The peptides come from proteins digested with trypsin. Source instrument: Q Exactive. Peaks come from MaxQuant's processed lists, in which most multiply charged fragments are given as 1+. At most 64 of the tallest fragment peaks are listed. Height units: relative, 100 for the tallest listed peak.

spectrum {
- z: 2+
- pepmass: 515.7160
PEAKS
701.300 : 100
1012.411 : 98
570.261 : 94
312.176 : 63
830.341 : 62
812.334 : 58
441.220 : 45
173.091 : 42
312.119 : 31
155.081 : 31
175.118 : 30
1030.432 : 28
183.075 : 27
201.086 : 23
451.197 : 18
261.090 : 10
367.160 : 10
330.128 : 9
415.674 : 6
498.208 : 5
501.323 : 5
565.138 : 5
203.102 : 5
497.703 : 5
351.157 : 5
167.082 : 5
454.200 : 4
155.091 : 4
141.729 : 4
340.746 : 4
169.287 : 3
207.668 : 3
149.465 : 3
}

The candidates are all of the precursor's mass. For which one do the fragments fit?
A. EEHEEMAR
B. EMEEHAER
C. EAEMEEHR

C, i.e. EAEMEEHR.

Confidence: very strong, 99%
Assignments: 175.118 (y1); 312.176 (y2); 441.220 (y3); 570.261 (y4); 701.300 (y5); 351.157 (y5^2); 830.341 (y6); 415.674 (y6^2); 451.197 (y7^2); 201.086 (b2); 330.128 (b3); 812.334 (y6-H2O); 183.075 (b2-H2O); 312.119 (b3-H2O); 173.091 (a2); 261.090 (int. EM)